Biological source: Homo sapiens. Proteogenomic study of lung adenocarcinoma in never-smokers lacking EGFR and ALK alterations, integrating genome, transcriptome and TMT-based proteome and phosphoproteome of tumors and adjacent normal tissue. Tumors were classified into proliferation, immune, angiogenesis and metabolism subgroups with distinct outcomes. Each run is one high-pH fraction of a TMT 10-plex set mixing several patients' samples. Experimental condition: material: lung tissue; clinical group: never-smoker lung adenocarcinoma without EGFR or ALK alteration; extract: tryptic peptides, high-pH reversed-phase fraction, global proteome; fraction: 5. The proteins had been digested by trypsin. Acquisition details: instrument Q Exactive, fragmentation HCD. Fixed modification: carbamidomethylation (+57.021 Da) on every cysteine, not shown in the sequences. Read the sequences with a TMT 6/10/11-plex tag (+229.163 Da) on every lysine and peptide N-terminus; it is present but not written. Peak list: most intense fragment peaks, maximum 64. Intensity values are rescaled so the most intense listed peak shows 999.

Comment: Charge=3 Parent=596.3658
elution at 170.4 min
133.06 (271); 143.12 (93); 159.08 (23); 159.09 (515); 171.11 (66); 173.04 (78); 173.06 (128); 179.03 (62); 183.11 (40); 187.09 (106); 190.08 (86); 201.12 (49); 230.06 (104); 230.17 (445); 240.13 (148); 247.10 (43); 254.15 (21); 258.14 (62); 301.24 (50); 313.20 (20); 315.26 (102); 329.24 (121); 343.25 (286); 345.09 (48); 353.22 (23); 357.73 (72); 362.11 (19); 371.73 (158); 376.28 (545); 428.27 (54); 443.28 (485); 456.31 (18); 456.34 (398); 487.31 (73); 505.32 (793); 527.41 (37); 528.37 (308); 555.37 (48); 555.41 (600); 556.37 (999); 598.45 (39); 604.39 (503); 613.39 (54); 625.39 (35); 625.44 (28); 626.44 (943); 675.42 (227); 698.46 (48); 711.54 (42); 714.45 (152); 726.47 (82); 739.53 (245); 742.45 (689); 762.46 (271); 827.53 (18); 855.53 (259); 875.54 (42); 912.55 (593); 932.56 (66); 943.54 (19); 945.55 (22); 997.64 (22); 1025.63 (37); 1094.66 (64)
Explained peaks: int LG-CO (143.12), int SA (159.08), immonium W (159.09), int LG (171.11), int LS-H2O (183.11), int LS (201.12), cleaved tag (230.17), int GLS-H2O (240.13), int GLS (258.14), a1+ (301.24), b1+ (329.24), y1+ (376.28), b2+ (443.28), y2-H2O+ (487.31), y2+ (505.32), a3+ (528.37), b3+ (556.37), y3+ (604.39), y4+ (675.42), a4+ (714.45), b4+ (742.45), y5+ (762.46), a5+ (827.53), b5+ (855.53), y6+ (875.54), b6+ (912.55), y7+ (932.56), a7+ (997.64), b7+ (1025.63), b8-H2O+ (1094.66)
Likeliest peptide: VNIWLGLSAVEK (0.99)
Formula: C78[13C]8H141N17[15N]2O21 | Theoretical neutral mass: 1786.0759 Da | Precursor mass error: -0.2 ppm | Bonds covered: 11 of 11 | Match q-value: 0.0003 | Precursor neutral mass: 1786.076 Da | Order not fixed by the main ion series: none